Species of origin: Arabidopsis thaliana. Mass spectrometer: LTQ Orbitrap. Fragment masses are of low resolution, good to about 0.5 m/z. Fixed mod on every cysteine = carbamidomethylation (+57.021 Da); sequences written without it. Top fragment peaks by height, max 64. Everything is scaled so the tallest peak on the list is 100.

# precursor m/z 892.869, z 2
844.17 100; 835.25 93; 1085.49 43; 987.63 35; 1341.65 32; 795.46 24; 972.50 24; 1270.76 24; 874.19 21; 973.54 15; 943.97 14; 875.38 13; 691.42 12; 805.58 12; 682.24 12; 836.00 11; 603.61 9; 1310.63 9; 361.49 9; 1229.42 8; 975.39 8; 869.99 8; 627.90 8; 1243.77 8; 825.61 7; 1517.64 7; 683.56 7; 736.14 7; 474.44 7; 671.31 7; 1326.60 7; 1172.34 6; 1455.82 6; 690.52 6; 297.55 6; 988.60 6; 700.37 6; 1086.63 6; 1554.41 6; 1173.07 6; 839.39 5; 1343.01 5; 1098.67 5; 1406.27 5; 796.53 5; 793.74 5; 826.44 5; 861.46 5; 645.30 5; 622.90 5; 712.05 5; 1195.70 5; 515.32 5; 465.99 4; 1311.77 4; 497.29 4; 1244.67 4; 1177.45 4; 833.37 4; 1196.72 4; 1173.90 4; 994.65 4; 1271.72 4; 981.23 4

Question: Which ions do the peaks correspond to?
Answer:
y(3) +EGR 361.49
y(4) +L 474.44
y(5) +E 603.61
y(6) +S 690.52
y(7) +D 805.58
y(8) +S(ph) 972.50
y(9) +L 1085.49
y(11) +GQ 1270.76
y(12) +A 1341.65
y(13)++ +E 736.14
b(5) 515.32
b(7) +GQ 700.37
y(9)-H3PO4 987.63
y(10)-H2O 1195.70
y(12)-H3PO4 1243.77
b(5)-H2O 497.29
b(7)-H2O 682.24
b(7)-NH3 683.56
b(8)-H2O 795.46
b(13)-H3PO4 1326.60
b(14)-H3PO4 1455.82
p-H3PO4++ 844.17
y(8) isotope 973.54
y(9)-H3PO4 isotope 988.60
y(9) isotope 1086.63
y(12)-H3PO4 isotope 1244.67
y(11) isotope 1271.72

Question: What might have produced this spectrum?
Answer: ENAEAGQLS(ph)DSELEGR
P(correct): 90%
Competing matches: ENAEAGQLSDS(ph)ELEGR [5%]